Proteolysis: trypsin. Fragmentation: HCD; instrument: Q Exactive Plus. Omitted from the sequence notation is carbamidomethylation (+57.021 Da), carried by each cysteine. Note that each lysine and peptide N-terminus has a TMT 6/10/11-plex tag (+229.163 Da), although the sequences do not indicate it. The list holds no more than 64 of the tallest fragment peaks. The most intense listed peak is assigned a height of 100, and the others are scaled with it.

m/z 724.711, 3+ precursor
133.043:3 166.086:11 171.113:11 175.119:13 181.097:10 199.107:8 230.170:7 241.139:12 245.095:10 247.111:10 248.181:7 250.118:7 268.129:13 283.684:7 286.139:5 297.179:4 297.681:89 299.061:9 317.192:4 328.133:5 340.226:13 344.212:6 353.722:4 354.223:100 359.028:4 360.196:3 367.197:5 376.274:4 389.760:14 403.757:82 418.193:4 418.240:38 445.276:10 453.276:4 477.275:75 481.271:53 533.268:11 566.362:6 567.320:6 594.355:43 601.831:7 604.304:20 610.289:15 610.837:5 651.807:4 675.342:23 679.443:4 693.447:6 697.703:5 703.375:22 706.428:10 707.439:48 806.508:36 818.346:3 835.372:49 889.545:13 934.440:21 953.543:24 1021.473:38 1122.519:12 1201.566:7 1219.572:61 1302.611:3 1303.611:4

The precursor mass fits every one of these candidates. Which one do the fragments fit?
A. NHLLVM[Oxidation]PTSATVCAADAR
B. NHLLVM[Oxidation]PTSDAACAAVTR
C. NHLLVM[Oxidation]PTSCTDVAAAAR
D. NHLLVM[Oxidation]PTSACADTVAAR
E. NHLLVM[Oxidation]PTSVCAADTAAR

E, sequence NHLLVM[Oxidation]PTSVCAADTAAR.

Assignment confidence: 99%
Identified fragments:
354.223 b4(2+)
297.681 b3(2+)
403.757 b5(2+)
477.275 b6(2+)
1219.572 y12
481.271 b2
835.372 y8
707.439 b4
594.355 b3
418.240 y4
1021.473 y10
806.508 b5
953.543 b6
675.342 y7
703.375 parent-64(3+)
934.440 y9
604.304 y6
610.289 y12(2+)
175.119 y1
268.129 PTS-18 internal
889.545 b6-64
241.139 b2(2+)
1122.519 y11
171.113 PT-28 internal
533.268 y5
247.111 VM[Oxidation] internal
245.095 M[Oxidation]P internal
181.097 PT-18 internal
199.107 PT internal
1201.566 y12-18
230.170 intact tag
344.212 b1
566.362 a3
567.320 b8-18(2+)
610.837 b9-18(2+)
286.139 PTS internal
317.192 y3
453.276 a2
1303.611 y13-64 13C
418.193 y8(2+)
679.443 a4
133.043 imm. C(cam)
818.346 y8-17
1302.611 y13-64
360.196 LVM[Oxidation] internal